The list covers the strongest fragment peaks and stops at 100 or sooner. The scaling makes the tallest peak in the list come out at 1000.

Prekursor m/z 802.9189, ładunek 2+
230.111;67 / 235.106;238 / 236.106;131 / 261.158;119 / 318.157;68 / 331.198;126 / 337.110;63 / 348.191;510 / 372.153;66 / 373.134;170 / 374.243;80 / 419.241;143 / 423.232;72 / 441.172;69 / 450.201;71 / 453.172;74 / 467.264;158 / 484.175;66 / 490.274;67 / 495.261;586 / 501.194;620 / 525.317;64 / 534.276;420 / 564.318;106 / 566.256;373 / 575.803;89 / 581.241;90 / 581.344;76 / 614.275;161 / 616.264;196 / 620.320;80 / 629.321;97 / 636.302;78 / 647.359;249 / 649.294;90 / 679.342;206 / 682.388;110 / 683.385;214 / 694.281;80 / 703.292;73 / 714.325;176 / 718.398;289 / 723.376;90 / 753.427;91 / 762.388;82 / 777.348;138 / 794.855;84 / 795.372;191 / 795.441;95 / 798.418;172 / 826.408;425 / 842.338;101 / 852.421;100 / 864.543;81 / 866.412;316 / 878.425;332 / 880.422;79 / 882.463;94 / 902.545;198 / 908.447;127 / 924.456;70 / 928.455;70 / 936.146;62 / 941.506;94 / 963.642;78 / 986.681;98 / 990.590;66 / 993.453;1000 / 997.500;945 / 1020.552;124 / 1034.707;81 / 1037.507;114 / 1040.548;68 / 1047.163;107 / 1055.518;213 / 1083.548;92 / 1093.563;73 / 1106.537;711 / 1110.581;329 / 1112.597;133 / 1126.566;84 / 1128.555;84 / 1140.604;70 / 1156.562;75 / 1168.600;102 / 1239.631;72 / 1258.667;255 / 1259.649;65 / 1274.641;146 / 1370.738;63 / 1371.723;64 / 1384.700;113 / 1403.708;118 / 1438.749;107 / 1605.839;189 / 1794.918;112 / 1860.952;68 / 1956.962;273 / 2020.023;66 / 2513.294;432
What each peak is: 331.198 is y3, 682.388 is y6, 753.427 is y7, 882.463 is y8, 997.500 is y9, 1110.581 is y10, 629.321 is y11^2, 1370.738 is y12, 235.106 is b2, 348.191 is b3, 495.261 is b4, 723.376 is b6, 852.421 is b7, 1274.641 is b11, 1093.563 is y10-NH3, 1239.631 is y11-H2O, 620.320 is y11-H2O^2, 1384.700 is b12-H2O, 467.264 is a4, 374.243 is internal IFI, 453.172 is internal DEAH
Best candidate: AYIFIDEAHITQAL, high
PTMs: none
Calculated mass: 1603.8246 Da
Error: -0.8 ppm
Matched intensity: 25%
Bonds covered: 8 of 13
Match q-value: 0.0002
Species: Homo sapiens
Observed mass: 1603.823 Da
Stretches of unproven order: A1-Y2, H9-T11, Q12-L14

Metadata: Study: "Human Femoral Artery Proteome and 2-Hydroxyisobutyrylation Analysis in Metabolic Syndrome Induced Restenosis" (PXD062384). Material from Homo sapiens was analysed. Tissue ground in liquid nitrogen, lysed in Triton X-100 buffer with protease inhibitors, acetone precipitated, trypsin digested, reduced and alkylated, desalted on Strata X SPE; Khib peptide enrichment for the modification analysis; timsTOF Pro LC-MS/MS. Digested with trypsin. Spectra were acquired on timsTOF Pro. Fragment peaks have been charge-reduced to 1+ wherever their charge could be determined.